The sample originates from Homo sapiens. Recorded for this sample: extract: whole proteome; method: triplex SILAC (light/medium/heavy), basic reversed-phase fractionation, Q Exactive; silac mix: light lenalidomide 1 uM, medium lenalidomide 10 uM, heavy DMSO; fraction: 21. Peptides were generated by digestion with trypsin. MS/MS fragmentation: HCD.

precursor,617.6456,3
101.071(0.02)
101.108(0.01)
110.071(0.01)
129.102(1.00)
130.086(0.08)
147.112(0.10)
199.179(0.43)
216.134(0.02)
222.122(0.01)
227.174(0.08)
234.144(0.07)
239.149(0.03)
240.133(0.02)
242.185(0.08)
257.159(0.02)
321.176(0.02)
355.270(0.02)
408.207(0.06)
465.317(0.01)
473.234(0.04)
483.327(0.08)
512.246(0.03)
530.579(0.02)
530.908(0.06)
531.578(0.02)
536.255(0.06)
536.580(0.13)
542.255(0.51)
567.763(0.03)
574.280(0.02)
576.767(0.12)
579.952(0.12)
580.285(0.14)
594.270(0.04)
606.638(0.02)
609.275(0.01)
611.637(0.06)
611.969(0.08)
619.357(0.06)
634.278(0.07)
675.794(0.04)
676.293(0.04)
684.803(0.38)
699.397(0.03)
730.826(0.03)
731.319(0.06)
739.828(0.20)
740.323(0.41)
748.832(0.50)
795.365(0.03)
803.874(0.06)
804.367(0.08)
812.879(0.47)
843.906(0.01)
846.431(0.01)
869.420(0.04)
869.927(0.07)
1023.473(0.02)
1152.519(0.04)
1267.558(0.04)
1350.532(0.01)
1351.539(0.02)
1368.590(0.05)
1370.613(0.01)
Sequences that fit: {"LLKQTDEC(+57.02)IRGESSSK": "99%"}
PTMs: carbamidomethylation on C8; Formula: C75H131N23O29S; Source protein: Rho guanine nucleotide exchange factor 6 (ARHGEF6, Q15052); Order not fixed by the main ion series: C8-R10, G11-E12
Annotation: 101.071: imm. Q, 101.108: imm. K, 129.102: y1-H2O, 130.086: y1-NH3, 147.112: y1, 199.179: a2, 216.134: y2-H2O, 227.174: b2, 234.144: y2, 242.185: internal-LK, 257.159: internal-KQ, 321.176: y3, 355.270: b3, 408.207: y4, 465.317: b4-H2O, 473.234: internal-KQTD, 483.327: b4, 512.246: y9²⁺, 542.255: y14³⁺, 567.763: y10-H2O²⁺, 576.767: y10²⁺, 579.952: y15³⁺, 580.285: y15³⁺ isotope, 594.270: y6, 611.637: prec-H2O³⁺, 611.969: prec-NH3³⁺, 634.278: y11²⁺, 675.794: y12-H2O²⁺, 676.293: y12-NH3²⁺, 684.803: y12²⁺, 699.397: b6, 739.828: y13-H2O²⁺, 740.323: y13-NH3²⁺, 748.832: y13²⁺, 803.874: y14-H2O²⁺, 804.367: y14-NH3²⁺, 812.879: y14²⁺, 843.906: b15-H2O²⁺, 846.431: y8-NH3, 869.420: y15²⁺, 869.927: y15²⁺ isotope, 1152.519: y10, 1267.558: y11, 1368.590: y12